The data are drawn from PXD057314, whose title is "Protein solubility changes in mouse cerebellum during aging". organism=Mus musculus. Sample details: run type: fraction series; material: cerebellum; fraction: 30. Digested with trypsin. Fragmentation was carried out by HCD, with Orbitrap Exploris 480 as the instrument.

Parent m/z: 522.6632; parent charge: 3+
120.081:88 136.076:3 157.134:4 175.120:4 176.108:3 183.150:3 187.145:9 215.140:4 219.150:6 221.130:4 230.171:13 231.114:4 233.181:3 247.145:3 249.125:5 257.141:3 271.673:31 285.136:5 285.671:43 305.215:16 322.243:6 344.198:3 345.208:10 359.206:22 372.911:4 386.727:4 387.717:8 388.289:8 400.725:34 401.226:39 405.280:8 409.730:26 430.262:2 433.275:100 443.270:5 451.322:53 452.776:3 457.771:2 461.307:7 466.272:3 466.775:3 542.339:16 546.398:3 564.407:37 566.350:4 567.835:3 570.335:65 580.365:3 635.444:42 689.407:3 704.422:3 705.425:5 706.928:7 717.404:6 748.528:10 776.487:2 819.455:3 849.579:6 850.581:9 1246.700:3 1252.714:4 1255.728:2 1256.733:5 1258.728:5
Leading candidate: (+304.21)-QHFTIALK(+304.21) (very strong, 99%)
Modified residues: a TMTpro tag on the N-terminus and a TMTpro tag on K8
Chemical formula: C61[13C]14H122N14[15N]4O17
Bonds covered: 7 of 7
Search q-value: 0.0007
Annotation:
451.32	y1
564.41	y2
635.44	y3
748.53	y4
849.58	y5
433.28	b1
570.34	b2
285.67	b2^2
717.40	b3
359.21	b3^2
409.73	b4^2
466.27	b5^2
546.40	y2-H2O
400.73	b4-H2O^2
405.28	a1
542.34	a2
689.41	a3
187.15	internal-TI-CO
215.14	internal-TI
221.13	internal-FT-CO
231.11	internal-FT-H2O
249.13	internal-FT
257.14	internal-HF-CO
285.14	internal-HF
120.08	imm F
305.22	cleaved tag
466.78	b5^2 M+1